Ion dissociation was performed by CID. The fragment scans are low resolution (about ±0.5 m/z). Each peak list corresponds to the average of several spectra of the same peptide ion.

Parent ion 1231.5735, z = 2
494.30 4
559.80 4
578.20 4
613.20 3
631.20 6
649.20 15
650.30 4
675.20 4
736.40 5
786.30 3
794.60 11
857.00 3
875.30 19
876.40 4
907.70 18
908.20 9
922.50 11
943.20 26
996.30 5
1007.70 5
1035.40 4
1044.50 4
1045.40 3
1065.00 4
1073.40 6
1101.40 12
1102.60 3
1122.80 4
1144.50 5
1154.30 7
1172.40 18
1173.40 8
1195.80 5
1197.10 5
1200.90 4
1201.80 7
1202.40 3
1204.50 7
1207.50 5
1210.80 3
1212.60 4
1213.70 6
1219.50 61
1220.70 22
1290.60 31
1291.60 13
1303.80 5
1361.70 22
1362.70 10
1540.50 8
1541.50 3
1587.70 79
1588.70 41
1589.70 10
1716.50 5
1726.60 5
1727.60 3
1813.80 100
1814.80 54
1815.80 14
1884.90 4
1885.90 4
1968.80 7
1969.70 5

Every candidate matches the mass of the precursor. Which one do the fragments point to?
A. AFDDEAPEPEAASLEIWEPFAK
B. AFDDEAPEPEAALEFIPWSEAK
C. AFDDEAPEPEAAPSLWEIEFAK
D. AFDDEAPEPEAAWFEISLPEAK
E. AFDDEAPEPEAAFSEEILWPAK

Best fit: C
Ion types: b and y; matched: 19 for A, 19 for B, 26 for C, 19 for D and 19 for E.

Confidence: very strong, 99%
Fragment assignments: 494.30 = y4, 578.20 = b5, 631.20 = b6-H2O, 649.20 = b6, 650.30 = b6 isotope, 736.40 = y6, 794.60 = y14(2+), 875.30 = b8, 876.40 = b8 isotope, 907.70 = y16(2+), 922.50 = y7, 943.20 = y17(2+), 1035.40 = y8, 1065.00 = y19(2+), 1073.40 = a10, 1101.40 = b10, 1102.60 = b10 isotope, 1144.50 = a11, 1154.30 = b11-H2O, 1172.40 = b11, 1173.40 = b11 isotope, 1219.50 = y10, 1220.70 = y10 isotope, 1290.60 = y11, 1291.60 = y11 isotope, 1361.70 = y12, 1362.70 = y12 isotope, 1540.50 = b15, 1541.50 = b15 isotope, 1587.70 = y14, 1588.70 = y14 isotope, 1726.60 = b16, 1727.60 = b16 isotope, 1813.80 = y16, 1814.80 = y16 isotope, 1884.90 = y17, 1885.90 = y17 isotope, 1968.80 = b18, 1969.70 = b18 isotope